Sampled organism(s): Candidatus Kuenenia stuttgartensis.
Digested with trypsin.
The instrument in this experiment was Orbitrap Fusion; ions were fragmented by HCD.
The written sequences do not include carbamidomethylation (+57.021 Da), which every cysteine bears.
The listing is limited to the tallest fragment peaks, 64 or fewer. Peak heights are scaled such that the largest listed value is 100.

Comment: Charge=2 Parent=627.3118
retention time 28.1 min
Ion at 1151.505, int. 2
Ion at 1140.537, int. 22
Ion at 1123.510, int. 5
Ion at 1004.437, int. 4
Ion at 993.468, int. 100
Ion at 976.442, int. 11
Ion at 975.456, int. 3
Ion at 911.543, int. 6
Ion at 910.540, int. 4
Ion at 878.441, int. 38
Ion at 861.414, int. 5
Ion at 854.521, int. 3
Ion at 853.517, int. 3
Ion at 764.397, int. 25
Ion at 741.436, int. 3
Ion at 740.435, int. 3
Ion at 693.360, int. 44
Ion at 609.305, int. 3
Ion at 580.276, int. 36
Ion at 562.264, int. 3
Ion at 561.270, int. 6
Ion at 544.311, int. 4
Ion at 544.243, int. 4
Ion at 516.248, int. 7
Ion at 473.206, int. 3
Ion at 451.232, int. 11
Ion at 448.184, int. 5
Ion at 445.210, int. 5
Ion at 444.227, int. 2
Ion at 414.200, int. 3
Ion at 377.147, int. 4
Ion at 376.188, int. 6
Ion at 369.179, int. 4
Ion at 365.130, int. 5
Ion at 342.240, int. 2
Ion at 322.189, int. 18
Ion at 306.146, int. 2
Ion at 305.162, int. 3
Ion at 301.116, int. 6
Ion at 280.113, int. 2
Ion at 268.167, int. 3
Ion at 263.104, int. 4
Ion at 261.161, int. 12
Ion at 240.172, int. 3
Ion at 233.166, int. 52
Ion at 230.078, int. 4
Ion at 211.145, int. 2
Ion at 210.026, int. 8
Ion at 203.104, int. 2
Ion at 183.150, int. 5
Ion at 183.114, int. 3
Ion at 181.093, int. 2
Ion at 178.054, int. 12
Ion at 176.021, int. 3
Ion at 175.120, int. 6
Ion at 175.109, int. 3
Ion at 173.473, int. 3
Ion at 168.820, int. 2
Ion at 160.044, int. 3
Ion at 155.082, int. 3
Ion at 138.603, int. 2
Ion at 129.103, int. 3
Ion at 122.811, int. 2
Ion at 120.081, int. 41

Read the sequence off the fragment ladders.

Precursor m/z 627.3118, charge 2+, neutral mass 1252.609 Da.

With water plus a proton (19.018) as the starting point, the y ladder from the C-terminus reads:
y1 175.120: +156.102 = R
y2 322.189: +147.069 = F
y3 451.232: +129.043 = E
y4 580.276: +129.044 = E
y5 693.360: +113.084 = L/I
y6 764.397: +71.037 = A
y7 878.441: +114.044 = N
y8 993.468: +115.027 = D
y9 1140.537: +147.069 = F
Step from the last y ion to MH+: 113.08 = L/I

Beginning at a proton (1.007), read the b ions from the N-terminus:
b2 261.161: +260.154 = a gap that fits F + L/I (order open)
b3 376.188: +115.027 = D
b5 561.270: +185.082 = a gap that fits A + N, or G + Q (order open)

With a calculated mass of 1252.609 Da, LFDNAIEEFR is the matched peptide. The masses do not tell L from I, so that choice is not read from the ladders.

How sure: 0.99
Peaks accounted for:
  120.08 immonium F
  175.12 y1
  230.08 int DN
  233.17 a2
  261.16 b2
  263.10 int FD
  301.12 int DNA
  305.16 y2-NH3
  322.19 y2
  376.19 b3
  377.15 int FDN
  414.20 int DNAI
  448.18 int FDNA
  451.23 y3
  473.21 b4-NH3
  544.24 b5-NH3
  561.27 b5
  562.26 y4-H2O
  580.28 y4
  693.36 y5
  764.40 y6
  861.41 y7-NH3
  878.44 y7
  975.46 y8-H2O
  976.44 y8-NH3
  993.47 y8
  1123.51 y9-NH3
  1140.54 y9